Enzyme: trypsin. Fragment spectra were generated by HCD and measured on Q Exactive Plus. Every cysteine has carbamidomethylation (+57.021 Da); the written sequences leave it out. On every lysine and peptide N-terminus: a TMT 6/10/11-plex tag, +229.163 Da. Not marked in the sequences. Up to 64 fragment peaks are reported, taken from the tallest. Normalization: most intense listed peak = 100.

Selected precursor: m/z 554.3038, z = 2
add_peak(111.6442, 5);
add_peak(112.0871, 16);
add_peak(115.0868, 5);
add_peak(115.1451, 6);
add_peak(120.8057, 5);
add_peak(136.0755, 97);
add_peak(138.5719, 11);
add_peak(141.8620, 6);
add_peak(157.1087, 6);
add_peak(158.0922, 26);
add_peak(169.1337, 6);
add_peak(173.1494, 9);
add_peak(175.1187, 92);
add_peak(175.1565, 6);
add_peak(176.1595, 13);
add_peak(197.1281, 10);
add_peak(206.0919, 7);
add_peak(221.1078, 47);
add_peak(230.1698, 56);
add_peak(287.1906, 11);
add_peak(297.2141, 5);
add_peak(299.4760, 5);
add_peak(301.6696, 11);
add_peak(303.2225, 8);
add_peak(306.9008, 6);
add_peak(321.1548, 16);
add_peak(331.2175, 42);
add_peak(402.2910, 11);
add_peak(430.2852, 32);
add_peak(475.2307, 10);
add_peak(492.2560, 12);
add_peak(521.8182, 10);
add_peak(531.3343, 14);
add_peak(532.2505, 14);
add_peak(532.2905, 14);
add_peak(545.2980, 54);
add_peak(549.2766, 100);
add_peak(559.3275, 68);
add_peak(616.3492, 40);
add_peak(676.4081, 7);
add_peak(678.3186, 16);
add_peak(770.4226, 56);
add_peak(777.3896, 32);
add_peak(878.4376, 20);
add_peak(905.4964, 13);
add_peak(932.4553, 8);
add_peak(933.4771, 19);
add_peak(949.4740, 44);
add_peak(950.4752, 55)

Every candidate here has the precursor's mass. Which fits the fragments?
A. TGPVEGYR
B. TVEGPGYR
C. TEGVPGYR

Selected: B, TVEGPGYR. Matched b and y ions by option: 5 for A, 11 for B and 7 for C.

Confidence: 99%
What each peak is: 112.0871 (R-NH3 immonium) | 136.0755 (Y immonium) | 157.1087 (y1-H2O) | 158.0922 (y1-NH3) | 175.1187 (y1) | 230.1698 (tag ion) | 303.2225 (a1) | 321.1548 (y2-NH3) | 331.2175 (b1) | 402.2910 (a2) | 430.2852 (b2) | 475.2307 (y4-NH3) | 492.2560 (y4) | 531.3343 (a3) | 532.2505 (y5-NH3) | 545.2980 (precursor-H2O(2+)) | 549.2766 (y5) | 559.3275 (b3) | 616.3492 (b4) | 678.3186 (y6) | 770.4226 (b6) | 777.3896 (y7) | 905.4964 (a7) | 933.4771 (b7)